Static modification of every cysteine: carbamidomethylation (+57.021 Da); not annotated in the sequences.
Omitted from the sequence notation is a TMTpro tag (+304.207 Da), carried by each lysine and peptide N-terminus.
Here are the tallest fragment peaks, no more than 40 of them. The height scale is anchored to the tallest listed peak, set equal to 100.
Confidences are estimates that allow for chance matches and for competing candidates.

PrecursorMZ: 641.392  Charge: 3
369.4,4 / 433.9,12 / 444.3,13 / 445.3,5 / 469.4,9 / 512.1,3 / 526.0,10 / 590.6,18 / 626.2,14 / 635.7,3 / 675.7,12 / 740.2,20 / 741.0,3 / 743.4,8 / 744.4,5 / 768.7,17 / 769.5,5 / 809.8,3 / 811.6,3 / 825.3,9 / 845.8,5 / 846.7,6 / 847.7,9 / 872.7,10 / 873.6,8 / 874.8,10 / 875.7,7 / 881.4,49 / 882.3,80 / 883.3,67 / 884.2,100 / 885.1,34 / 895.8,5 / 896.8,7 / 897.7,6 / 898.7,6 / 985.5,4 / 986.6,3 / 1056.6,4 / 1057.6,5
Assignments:
m/z 740.2: b(8)(2+)
m/z 590.6: b(5)(2+)
m/z 768.7: b(9)(2+)
m/z 626.2: b(6)(2+)
m/z 444.3: y(4)
m/z 675.7: b(7)(2+)
m/z 433.9: b(2)(2+)
m/z 526.0: b(4)(2+)
m/z 872.7: y(8)
m/z 874.8: b(11)(2+)
m/z 469.4: b(3)(2+)
m/z 825.3: b(10)(2+)
m/z 743.4: y(7)
m/z 445.3: y(4) 13C
m/z 985.5: y(9)
m/z 1056.6: y(10)
m/z 635.7: prec-18(3+)
ID: KEALEAVEGLVR
Match probability: 99%
Chemical formula: C73[13C]14H150N18[15N]4O25 | Theoretical neutral mass: 1921.1494 Da | Bond coverage: 10 of 11 | Order not shown by the fragments: K1-E2

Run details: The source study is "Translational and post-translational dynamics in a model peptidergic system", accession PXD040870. Taxonomy: Rattus norvegicus. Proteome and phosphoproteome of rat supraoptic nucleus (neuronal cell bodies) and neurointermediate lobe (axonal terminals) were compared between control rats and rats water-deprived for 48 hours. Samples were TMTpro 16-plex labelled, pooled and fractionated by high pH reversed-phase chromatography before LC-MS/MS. Tissue lysed, trypsin digested, TMTpro 16-plex labelled and pooled; high pH reversed-phase fractionation (20 fractions) or TiO2/FeNTA phosphopeptide enrichment; nano-LC Orbitrap Fusion Lumos, SPS-MS3. Recorded for this sample: strain: Sprague Dawley; material: supraoptic nucleus (neuronal cell bodies); group: treatments mixed within TMT plex: control and 48 h water deprivation; fraction: 12. Protein cleavage by trypsin. MS instrument: Orbitrap Fusion Lumos | fragmentation: CID. Fragment masses are of low resolution, good to about 0.5 m/z.